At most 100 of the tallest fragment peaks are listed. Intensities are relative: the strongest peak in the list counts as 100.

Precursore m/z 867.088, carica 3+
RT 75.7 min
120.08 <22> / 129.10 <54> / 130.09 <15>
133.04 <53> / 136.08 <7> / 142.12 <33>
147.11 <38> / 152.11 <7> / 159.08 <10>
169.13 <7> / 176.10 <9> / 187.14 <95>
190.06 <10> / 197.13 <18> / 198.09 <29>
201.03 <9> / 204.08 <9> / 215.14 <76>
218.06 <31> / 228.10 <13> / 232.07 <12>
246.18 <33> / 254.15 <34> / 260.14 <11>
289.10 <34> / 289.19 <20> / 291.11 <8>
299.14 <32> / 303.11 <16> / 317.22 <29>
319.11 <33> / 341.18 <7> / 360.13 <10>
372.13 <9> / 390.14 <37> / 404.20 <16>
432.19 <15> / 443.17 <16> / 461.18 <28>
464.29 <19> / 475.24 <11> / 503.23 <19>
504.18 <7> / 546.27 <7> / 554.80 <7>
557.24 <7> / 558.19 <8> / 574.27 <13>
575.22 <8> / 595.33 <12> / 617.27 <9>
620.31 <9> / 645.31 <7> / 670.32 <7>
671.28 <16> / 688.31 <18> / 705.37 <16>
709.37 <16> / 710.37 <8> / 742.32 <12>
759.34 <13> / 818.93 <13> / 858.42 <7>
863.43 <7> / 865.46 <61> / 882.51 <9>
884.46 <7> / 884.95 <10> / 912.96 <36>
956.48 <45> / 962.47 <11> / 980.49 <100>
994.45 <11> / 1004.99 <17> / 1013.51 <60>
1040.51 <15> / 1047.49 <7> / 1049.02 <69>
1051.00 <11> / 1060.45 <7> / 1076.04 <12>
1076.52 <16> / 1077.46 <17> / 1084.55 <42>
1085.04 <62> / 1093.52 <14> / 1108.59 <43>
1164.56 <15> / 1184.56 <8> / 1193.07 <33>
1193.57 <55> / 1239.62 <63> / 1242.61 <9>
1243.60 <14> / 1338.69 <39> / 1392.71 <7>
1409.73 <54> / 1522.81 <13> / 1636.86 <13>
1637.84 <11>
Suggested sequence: ITGC[+57.0215]AANSGMNIAVMKN[+0.9840]GVNMFAVK - almost certain, 99%
Mods: carbamidomethylation on C4 and deamidation on N17; Share of listed intensity explained: 77%; Bonds covered: 23 of 24; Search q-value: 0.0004; From protein: C1q domain-containing protein (LOC127368403, A0A8C4E9R9); Location: 108-132; Organism: Dicentrarchus labrax
Labelled peaks: immonium F at 120.08; y1-H2O at 129.10; y1-NH3 at 130.09; immonium C(cam) at 133.04; y1 at 147.11; internal TG at 159.08; a2 at 187.14; internal GC[+57.0215]-CO at 190.06; b2-H2O at 197.13; internal C[+57.0215]A-CO at 204.08; b2 at 215.14; internal GC[+57.0215] at 218.06; internal C[+57.0215]A at 232.07; y2 at 246.18; b3-H2O at 254.15; internal MK at 260.14; internal GC[+57.0215]A at 289.10; internal C[+57.0215]AA at 303.11; y3 at 317.22; internal TGC[+57.0215] at 319.11; internal GC[+57.0215]AA at 360.13; internal TGC[+57.0215]A at 390.14; a4 at 404.20; b4 at 432.19; y4 at 464.29; a5 at 475.24; b5 at 503.23; a6 at 546.27; y10^2 at 554.80; b6 at 574.27; y5 at 595.33; y11^2 at 620.31; b7-NH3 at 671.28; b7 at 688.31; y13^2 at 705.37; y6 at 709.37; y15^2 at 818.93; y8 at 865.46; y16^2 at 884.46; y17^2 at 912.96; y18^2 at 956.48; y9 at 980.49; b20-NH3^2 at 994.45; y19-NH3^2 at 1004.99; y19^2 at 1013.51; y20-NH3^2 at 1040.51; y20^2 at 1049.02; b11 at 1077.46; y21^2 at 1084.55; y10 at 1108.59; y22^2 at 1164.56; y23-NH3^2 at 1184.56; y23^2 at 1193.07; y23^2 M+1 at 1193.57; y11 at 1239.62; y24^2 at 1243.60; y12 at 1338.69; y13-NH3 at 1392.71; y13 at 1409.73; y14 at 1522.81; y15 at 1636.86

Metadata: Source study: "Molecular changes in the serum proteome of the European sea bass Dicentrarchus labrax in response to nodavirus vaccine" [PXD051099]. The sample is from Dicentrarchus labrax. The sample: material: blood serum. Cleavage enzyme: trypsin. The measurements were made on Orbitrap Exploris 480.